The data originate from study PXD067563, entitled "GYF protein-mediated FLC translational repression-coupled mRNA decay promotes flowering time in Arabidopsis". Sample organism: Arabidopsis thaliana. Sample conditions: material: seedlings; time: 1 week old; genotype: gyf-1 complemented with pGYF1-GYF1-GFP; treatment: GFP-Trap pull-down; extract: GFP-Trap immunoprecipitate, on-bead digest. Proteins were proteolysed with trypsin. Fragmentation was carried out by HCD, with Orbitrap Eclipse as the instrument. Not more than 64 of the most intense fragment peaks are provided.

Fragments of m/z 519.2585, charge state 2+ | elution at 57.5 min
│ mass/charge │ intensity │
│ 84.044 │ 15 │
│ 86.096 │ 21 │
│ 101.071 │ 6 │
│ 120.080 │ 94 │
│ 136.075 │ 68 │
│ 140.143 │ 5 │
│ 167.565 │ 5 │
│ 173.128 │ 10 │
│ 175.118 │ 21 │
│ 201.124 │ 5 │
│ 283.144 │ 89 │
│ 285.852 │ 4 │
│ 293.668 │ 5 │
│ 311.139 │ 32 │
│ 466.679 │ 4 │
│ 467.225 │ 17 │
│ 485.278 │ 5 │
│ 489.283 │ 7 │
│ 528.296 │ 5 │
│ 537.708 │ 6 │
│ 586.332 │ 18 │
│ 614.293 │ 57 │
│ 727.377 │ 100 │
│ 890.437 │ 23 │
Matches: {"FYLFYER": "99%"}
Precursor error: +0.6 ppm
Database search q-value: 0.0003
Order not shown by the fragments: Y5-E6
Ion assignments: y1 = 175.118 | y3 = 467.225 | y4 = 614.293 | y5 = 727.377 | y6 = 890.437 | b2 = 311.139 | a2 = 283.144 | immonium E-H2O = 84.044 | immonium L/I = 86.096 | immonium F = 120.080 | immonium Y = 136.075